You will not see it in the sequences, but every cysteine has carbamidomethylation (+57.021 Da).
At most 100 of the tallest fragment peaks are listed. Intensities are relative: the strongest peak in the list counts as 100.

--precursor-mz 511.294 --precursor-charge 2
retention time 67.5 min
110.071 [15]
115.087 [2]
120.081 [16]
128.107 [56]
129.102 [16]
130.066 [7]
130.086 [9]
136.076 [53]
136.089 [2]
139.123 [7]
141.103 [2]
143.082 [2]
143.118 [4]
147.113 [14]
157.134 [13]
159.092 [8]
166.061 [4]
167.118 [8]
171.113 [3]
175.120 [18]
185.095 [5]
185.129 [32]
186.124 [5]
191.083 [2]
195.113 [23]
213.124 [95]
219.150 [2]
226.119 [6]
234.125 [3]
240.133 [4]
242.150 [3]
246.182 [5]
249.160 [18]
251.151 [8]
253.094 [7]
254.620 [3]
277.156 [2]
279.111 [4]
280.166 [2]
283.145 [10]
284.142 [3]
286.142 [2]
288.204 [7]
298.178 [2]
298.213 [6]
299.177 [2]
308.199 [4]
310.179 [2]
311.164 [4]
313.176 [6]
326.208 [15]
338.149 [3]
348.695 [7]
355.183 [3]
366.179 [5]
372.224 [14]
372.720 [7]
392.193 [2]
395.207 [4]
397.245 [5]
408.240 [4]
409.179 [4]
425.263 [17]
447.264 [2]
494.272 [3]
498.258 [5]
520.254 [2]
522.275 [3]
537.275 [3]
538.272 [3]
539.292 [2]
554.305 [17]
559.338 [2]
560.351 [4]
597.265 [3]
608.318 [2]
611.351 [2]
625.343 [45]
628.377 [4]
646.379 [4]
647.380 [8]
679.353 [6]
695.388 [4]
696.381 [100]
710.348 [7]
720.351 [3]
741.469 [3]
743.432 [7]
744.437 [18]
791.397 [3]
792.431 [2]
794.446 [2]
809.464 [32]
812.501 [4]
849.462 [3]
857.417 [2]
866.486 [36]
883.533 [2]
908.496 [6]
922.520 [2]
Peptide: [+42.0106]-IGIAAEHIR (85%)
Formula: C45H76N14O13
Calculated mass: 1020.5716 Da
Intensity explained: 59%
Measured neutral mass: 1020.573 Da
Order not shown by the fragments: none
Peak identities:
696.381 y6
213.124 b2
128.107 a1
625.343 y5
866.486 y8
809.464 y7
185.129 a2
195.113 b2-H2O
175.120 y1
554.305 y4
425.263 y3
110.071 imm H
326.208 b3
251.151 int(HI)
348.695 y6^2+
288.204 y2
313.176 y5^2+
298.213 a3
679.353 y6-NH3
397.245 b4
308.199 b3-H2O
143.118 int(GI-CO)
408.240 y3-NH3
849.462 y8-NH3
242.150 int(GIA)
338.149 int(AEH)
171.113 int(GI)
537.275 y4-NH3
115.087 int(AA-CO)
143.082 int(AA)
608.318 y5-NH3
792.431 y7-NH3

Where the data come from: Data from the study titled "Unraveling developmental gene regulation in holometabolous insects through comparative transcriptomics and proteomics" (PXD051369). The sample originates from Bombyx mori. Conditions of this sample: material: whole animal; time: pupa, day 3 post-pupation; stage: pupa. Digestion protease: trypsin. Instrument = Orbitrap Exploris 480; fragmentation = HCD.